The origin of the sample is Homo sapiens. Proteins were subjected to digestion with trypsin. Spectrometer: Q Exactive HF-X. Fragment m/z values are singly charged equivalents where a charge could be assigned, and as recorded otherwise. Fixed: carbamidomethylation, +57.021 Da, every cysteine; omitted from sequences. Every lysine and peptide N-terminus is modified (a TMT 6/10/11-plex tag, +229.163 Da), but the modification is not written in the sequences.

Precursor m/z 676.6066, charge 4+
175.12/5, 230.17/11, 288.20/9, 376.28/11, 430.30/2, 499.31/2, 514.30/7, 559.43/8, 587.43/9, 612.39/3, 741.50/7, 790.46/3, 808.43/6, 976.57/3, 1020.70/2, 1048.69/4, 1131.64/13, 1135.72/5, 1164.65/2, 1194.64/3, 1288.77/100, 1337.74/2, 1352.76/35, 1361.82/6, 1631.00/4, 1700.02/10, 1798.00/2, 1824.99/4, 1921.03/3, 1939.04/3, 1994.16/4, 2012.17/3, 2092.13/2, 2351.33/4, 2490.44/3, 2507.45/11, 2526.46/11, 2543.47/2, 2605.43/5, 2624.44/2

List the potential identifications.
  KPGPPLSPEIRS(ph)PAGS(ph)PELR	99%

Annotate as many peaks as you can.
175.12 (y1), 230.17 (tag ion), 288.20 (y2), 514.30 (y4), 559.43 (a1), 587.43 (b1), 741.50 (b3), 808.43 (y8-H3PO4), 1020.70 (a6), 1048.69 (b6), 1135.72 (b7), 1361.82 (b9), 1631.00 (b11), 1700.02 (b12-H3PO4), 1798.00 (b12), 2092.13 (b16-H3PO4)

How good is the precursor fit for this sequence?
Compared with the calculated m/z (676.6064), the error amounts to +0.3 ppm.